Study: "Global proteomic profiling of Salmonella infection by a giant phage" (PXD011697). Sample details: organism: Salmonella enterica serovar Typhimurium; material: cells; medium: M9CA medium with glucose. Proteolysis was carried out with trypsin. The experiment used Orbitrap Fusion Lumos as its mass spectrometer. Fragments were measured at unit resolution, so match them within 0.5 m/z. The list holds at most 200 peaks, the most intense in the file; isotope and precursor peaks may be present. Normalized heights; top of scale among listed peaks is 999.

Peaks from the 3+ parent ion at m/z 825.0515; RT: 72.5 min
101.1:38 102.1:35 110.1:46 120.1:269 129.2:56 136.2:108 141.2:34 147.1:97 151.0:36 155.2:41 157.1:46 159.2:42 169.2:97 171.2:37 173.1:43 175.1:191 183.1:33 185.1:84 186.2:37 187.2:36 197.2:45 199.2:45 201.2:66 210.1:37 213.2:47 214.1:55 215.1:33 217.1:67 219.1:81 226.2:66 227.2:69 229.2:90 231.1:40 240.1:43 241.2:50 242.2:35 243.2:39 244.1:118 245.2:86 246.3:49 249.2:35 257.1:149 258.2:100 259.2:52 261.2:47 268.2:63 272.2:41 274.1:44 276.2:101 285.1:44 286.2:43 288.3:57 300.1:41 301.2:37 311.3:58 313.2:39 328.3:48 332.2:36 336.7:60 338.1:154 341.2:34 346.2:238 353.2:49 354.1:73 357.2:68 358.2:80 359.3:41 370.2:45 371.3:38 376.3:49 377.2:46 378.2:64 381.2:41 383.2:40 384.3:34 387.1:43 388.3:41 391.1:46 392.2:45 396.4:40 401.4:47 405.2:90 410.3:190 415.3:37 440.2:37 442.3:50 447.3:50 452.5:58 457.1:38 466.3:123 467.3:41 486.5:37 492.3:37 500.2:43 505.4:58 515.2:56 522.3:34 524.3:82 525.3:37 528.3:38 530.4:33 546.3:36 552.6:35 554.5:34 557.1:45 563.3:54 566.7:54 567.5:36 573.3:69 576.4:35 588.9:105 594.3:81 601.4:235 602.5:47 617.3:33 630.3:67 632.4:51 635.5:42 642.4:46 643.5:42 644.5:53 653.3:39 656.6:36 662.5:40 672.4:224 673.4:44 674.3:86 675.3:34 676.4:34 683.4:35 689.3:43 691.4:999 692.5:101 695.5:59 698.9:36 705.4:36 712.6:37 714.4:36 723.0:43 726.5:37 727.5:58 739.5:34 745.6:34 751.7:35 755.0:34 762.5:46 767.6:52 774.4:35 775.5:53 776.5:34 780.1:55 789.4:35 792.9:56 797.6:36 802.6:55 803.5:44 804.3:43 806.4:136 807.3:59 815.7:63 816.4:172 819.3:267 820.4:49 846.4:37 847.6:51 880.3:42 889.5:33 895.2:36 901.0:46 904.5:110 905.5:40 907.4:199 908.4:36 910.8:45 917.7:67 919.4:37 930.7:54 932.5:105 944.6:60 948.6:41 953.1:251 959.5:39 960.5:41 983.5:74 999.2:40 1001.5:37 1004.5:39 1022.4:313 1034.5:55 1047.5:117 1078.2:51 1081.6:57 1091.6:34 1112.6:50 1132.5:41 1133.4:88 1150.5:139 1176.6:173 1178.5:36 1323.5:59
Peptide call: TRFPVAM[Oxidation]IDEFQDTDPQQYR
Confidence: very high
Runners-up: n/a
Mods: oxidation on M7
Formula: C108H161N29O36S
Theoretical neutral mass: 2472.1380 Da
Precursor error: -2.1 ppm
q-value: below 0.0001
Residues whose order the peaks leave open: T1-F3, P4-V5
Assigned peaks: y1 = 175.1, y2 = 338.1, y3 = 466.3, y4 = 594.3, y5 = 691.4, y5 2+ = 346.2, y6 = 806.4, y7 = 907.4, y8 = 1022.4, y9 = 1150.5, b3 = 405.2, b5 = 601.4, b6 = 672.4, b7 2+ = 410.3, b8 = 932.5, b9 = 1047.5, b9 2+ = 524.3, b10 = 1176.6, b10 2+ = 588.9, y5-NH3 = 674.3, y9-NH3 = 1133.4, a8 = 904.5, Imm-F = 120.1, Imm-Y = 136.2, y3 isotope = 467.3, b5 isotope = 602.5, b6 isotope = 673.4, y5-NH3 isotope = 675.3, y5 isotope = 692.5, y6 isotope = 807.3, y7 isotope = 908.4